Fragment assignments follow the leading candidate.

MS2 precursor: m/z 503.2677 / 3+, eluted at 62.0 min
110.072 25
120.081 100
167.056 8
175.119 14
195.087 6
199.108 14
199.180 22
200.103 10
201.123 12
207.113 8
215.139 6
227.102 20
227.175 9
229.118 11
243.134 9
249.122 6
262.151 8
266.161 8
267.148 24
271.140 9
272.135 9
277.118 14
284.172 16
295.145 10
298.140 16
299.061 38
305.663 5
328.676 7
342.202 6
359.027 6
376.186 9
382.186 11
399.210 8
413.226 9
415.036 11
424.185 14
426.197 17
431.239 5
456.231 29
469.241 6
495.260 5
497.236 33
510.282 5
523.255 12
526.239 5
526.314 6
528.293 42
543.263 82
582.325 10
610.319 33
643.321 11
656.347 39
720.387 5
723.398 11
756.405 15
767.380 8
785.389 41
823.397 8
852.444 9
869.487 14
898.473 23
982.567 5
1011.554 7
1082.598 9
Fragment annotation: 175.119 -> y1 | 262.151 -> y2 | 399.210 -> y3 | 456.231 -> y4 | 543.263 -> y5 | 272.135 -> y5 2+ | 656.347 -> y6 | 328.676 -> y6 2+ | 785.389 -> y7 | 898.473 -> y8 | 1011.554 -> y9 | 1082.598 -> y10 | 227.102 -> b2 | 298.140 -> b3 | 426.197 -> b4 | 497.236 -> b5 | 610.319 -> b6 | 723.398 -> b7 | 852.444 -> b8 | 382.186 -> y3-NH3 | 526.239 -> y5-NH3 | 767.380 -> y7-H2O | 199.108 -> a2 | 469.241 -> a5 | 582.325 -> a6 | 195.087 -> internal GH | 199.180 -> internal LL-CO | 200.103 -> internal AQ | 201.123 -> internal IS | 215.139 -> internal LE-CO | 227.175 -> internal LL | 243.134 -> internal LE | 271.140 -> internal AQA | 110.072 -> Imm-H
Suggested sequence: PEAQALLEISGHSR
Probability correct: 99%
Modified residues: none | Cleavages seen: 12 of 13 | Observed mass: 1506.781 Da | Order taken from the database: P1-E2

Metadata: The biological source of the sample is Homo sapiens. These are HCD spectra.